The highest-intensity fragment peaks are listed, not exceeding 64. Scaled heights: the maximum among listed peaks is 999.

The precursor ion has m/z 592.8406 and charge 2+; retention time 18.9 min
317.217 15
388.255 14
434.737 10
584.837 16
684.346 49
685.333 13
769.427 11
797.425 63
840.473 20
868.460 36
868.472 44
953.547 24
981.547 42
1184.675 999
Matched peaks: 317.217: y3, 388.255: y4, 434.737: b9++, 684.346: b7, 769.427: a8, 797.425: b8, 840.473: a9, 868.460: b9, 953.547: a10, 981.547: b10, 1184.675: precursor
Candidates, best first:
#1 RAAAEANLALGK	fairly confident
Modifications: none | Molecular formula: C50H89N17O16 | Error: -0.6 ppm | Backbone bonds with an ion: 4 of 11 | Source protein: Fumarate hydratase class II (fumC, Q9A6I5) | Species: Caulobacter vibrioides | Order not shown by the fragments: R1-N7, G11-K12

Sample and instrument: Species of origin: Caulobacter vibrioides NA1000. Experimental condition: strain: NA1000; medium: PYE. The protein sample was treated with trypsin for digestion. Instrument | timsTOF Pro.